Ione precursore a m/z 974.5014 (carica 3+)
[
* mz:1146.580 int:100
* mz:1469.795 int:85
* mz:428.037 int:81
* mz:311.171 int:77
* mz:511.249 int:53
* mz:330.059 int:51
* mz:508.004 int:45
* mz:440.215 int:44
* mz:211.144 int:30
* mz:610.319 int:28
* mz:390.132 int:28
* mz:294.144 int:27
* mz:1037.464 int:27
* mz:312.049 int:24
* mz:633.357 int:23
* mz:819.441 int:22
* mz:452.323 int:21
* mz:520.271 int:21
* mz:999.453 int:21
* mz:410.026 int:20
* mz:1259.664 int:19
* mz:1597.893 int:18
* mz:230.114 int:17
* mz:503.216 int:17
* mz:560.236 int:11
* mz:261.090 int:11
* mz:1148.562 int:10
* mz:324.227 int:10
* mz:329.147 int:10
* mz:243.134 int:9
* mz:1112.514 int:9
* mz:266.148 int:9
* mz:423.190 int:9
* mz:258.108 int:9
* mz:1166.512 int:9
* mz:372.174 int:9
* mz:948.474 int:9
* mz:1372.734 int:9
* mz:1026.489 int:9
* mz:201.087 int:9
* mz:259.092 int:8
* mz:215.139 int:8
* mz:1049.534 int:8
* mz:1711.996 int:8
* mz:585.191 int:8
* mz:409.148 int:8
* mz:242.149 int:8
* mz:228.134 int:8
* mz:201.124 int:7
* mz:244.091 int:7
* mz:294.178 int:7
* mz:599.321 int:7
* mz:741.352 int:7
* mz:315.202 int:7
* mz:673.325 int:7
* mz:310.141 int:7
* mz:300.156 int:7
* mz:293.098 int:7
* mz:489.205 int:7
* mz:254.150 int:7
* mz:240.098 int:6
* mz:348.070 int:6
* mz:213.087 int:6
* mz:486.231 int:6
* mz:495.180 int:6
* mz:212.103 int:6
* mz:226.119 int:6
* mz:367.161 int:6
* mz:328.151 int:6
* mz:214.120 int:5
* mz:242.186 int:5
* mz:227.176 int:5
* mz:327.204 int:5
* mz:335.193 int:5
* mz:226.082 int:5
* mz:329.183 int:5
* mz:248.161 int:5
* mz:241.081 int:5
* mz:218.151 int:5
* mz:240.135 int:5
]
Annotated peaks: 248.161 -> y2+, 335.193 -> y3+, 520.271 -> y5+, 633.357 -> y6+, 819.441 -> y7+, 948.474 -> y8+, 1049.534 -> y9+, 1146.580 -> y10+, 1259.664 -> y11+, 1372.734 -> y12+, 1469.795 -> y13+, 1597.893 -> y14+, 409.148 -> b3+, 311.171 -> b3-H3PO4+, 440.215 -> b4-H3PO4+, 511.249 -> b5-H3PO4+, 610.319 -> b6-H3PO4+, 741.352 -> b7-H3PO4+, 999.453 -> b9-H3PO4+, 201.087 -> int. EA, 211.144 -> int. PI, 215.139 -> int. EI-CO, 227.176 -> int. II, 228.134 -> int. LN, 230.114 -> int. QE-CO, 240.098 -> int. QE-H2O, 241.081 -> int. EE-H2O, 242.149 -> int. LQ, 242.186 -> int. IK, 243.134 -> int. EI, 258.108 -> int. QE, 259.092 -> int. EE, 261.090 -> int. ME, 300.156 -> int. EAV, 310.141 -> int. PTE-H2O, 324.227 -> int. PIL, 328.151 -> int. PTE, 329.147 -> int. QEA, 372.174 -> int. EEI, 390.132 -> int. MEE, 452.323 -> int. IIKP, 489.205 -> int. VMEE, 503.216 -> int. MEEI
Rank 1: S[Phospho]LQEAVMEEIIKPILPTEWLNASTK selected as M+1 (confidence 90%)
Chemical formula: C128H211N30O43PS | Calculated mass: 2919.4705 Da | Explained intensity: 63% | Bonds covered: 13 of 24 | Observed mass: 2920.482 Da (M+1 peak) | Order not fixed by the main ion series: S1-Q3, E4-I11, N21-A22, T24-K25

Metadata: The sample material stems from Klebsiella pneumoniae. Conditions of this sample: extract: phosphopeptide enrichment. Proteins were subjected to digestion with trypsin. Source instrument: TripleTOF 5600.